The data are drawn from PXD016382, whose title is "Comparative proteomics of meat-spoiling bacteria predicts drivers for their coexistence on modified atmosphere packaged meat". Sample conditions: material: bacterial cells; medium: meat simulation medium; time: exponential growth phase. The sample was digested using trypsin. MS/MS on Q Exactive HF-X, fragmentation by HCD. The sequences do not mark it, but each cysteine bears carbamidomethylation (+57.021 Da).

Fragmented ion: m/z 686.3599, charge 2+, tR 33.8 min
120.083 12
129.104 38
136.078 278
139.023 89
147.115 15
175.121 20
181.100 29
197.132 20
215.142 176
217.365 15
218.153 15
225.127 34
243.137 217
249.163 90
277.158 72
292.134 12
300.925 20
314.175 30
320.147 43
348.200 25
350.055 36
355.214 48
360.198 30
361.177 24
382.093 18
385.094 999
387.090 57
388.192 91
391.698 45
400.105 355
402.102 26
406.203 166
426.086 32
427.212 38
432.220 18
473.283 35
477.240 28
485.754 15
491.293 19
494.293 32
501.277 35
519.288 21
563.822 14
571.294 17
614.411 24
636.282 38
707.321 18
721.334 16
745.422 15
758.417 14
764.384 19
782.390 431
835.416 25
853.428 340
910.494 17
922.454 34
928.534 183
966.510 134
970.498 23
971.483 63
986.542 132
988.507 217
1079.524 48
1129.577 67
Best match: ELYIAPNSEHAK
Probability correct: 0.99
Precursor error: +16.2 ppm
Matched intensity: 46%
Protein's organism: Carnobacterium maltaromaticum
Annotation: 147.115 is y1 | 218.153 is y2 | 355.214 is y3 | 571.294 is y5 | 782.390 is y7 | 391.698 is y7 2+ | 853.428 is y8 | 966.510 is y9 | 1129.577 is y10 | 243.137 is b2 | 406.203 is b3 | 519.288 is b4 | 129.104 is y1-H2O | 764.384 is y7-H2O | 835.416 is y8-H2O | 225.127 is b2-H2O | 388.192 is b3-H2O | 501.277 is b4-H2O | 215.142 is a2 | 491.293 is a4 | 249.163 is internal-LY-CO | 277.158 is internal-LY | 636.282 is internal-PNSEHA | 136.078 is immonium Y